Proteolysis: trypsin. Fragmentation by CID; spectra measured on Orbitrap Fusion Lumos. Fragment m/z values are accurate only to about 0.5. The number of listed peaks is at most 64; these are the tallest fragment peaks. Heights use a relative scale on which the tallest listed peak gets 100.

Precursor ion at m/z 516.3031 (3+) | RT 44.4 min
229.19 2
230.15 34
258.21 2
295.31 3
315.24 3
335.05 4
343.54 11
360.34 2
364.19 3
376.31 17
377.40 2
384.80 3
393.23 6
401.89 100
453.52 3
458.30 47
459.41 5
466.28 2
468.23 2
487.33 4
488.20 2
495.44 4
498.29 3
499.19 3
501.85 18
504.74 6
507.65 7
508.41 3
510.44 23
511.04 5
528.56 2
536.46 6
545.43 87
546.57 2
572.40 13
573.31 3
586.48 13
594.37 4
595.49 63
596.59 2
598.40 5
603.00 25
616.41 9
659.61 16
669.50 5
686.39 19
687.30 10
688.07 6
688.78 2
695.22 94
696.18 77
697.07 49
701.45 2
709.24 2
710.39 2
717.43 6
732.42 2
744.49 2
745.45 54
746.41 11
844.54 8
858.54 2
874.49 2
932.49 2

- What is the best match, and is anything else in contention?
  1. [TMT6plex]-LDGTEVNGRK[TMT6plex], probability 99%

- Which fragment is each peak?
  {"y5++": 401.89, "y8++": 545.43, "b5": 745.45, "b2": 458.30, "y9++": 603.00, "parent-H2O+++": 510.44, "y4-NH3": 686.39, "y1": 376.31, "y3-NH3": 572.40, "b9++": 586.48, "b5 M+1": 746.41, "y4-NH3 M+1": 687.30, "b4": 616.41, "b6": 844.54, "b4-H2O": 598.40, "b2 M+1": 459.41, "a3": 487.33, "y3-NH3 M+1": 573.31, "y1 M+1": 377.40, "y6++": 466.28}